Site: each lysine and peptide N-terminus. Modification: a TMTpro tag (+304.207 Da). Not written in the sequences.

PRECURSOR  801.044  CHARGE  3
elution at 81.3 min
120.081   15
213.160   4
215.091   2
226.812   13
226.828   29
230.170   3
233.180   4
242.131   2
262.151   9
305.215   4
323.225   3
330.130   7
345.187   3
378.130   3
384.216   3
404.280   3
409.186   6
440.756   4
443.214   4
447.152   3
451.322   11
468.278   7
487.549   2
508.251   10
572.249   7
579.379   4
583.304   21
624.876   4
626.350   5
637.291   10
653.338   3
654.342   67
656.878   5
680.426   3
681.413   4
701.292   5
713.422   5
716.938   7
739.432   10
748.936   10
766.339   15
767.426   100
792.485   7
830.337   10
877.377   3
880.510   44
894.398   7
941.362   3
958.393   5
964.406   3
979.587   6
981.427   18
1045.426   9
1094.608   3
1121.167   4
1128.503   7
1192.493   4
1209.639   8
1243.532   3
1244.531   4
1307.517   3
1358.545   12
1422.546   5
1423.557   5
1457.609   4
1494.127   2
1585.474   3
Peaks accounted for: 262.151: y2; 409.186: y3; 572.249: y4; 701.292: y5; 830.337: y6; 958.393: y7; 1045.426: y8; 1192.493: y9; 1307.517: y10; 1422.546: y11; 468.278: b1; 583.304: b2; 654.342: b3; 767.426: b4; 880.510: b5; 979.587: b6; 1094.608: b7; 1209.639: b8; 345.187: y3-CH4SO; 508.251: y4-CH4SO; 637.291: y5-CH4SO; 766.339: y6-CH4SO; 894.398: y7-CH4SO; 941.362: y7-NH3; 981.427: y8-CH4SO; 1128.503: y9-CH4SO; 1358.545: y11-CH4SO; 1457.609: y12-CH4SO; 626.350: a3; 739.432: a4; 213.160: int LV; 330.130: int VDD; 378.130: int DDF; 443.214: int LVDD; 120.081: imm F; 305.215: tag ion; 1423.557: y11 13C
Interpretation: YDAILVDDFSQEEYM(ox)SR (99%)
Calculated monoisotopic mass: 2400.1116 Da
Intensity explained: 75%
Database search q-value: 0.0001
Taxon: Bdellovibrio bacteriovorus
Measured neutral mass: 2400.110 Da

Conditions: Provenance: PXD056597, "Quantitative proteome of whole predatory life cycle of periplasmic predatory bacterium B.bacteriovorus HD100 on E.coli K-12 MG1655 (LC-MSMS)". The sample derives from Bdellovibrio bacteriovorus HD100. Sample details: strain: HD100 and K-12 MG1655; material: cell pellet; genotype: wild type; medium: Ca/HEPES buffer. enzyme=trypsin. Analysis was carried out on Orbitrap Fusion Lumos.